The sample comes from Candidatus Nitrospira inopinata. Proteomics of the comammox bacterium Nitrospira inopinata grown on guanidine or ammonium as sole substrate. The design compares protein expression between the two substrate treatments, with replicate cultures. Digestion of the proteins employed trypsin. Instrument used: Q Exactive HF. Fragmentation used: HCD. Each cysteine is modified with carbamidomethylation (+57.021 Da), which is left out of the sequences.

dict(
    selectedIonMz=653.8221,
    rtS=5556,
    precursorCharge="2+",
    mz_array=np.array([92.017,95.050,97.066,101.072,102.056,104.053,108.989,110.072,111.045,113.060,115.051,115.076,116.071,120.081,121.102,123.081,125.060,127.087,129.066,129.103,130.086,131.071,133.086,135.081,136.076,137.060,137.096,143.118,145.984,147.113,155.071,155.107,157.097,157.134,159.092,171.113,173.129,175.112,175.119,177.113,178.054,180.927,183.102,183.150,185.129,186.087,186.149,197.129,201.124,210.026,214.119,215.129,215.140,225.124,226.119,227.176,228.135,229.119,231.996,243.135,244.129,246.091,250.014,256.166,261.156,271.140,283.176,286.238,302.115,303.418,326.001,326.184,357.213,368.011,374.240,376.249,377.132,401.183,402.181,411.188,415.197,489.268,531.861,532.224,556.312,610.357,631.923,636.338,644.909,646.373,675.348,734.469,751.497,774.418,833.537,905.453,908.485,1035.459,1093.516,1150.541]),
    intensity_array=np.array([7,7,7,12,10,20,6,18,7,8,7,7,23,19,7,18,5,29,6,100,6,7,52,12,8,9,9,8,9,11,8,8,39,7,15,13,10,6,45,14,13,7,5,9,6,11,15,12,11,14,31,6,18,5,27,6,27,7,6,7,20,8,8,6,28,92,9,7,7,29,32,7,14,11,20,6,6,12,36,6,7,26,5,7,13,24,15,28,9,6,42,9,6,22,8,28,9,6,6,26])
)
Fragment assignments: immonium M (104.053), a1 (129.103), y1-NH3 (130.086), y1 (147.113), b1 (157.097), immonium W (159.092), b2 (214.119), y2-NH3 (244.129), internal-GGM (246.091), y2 (261.156), b3 (271.140), y3-NH3 (357.213), y3 (374.240), internal-GGMM (377.132), internal-VWD (401.183), b4 (402.181), internal-WDL (415.197), y4 (489.268), internal-MVWD (532.224), y5 (675.348), y6 (774.418), y7 (905.453), y9 (1093.516), y10 (1150.541)
Top hit: (carb)-LGGMMVWDLNK
How sure: probable, 90%
Modified residues: carbamylation on the N-terminus
Calculated monoisotopic mass: 1305.6210 Da
Error: +6.6 ppm
Species: Candidatus Nitrospira
Observed mass: 1305.630 Da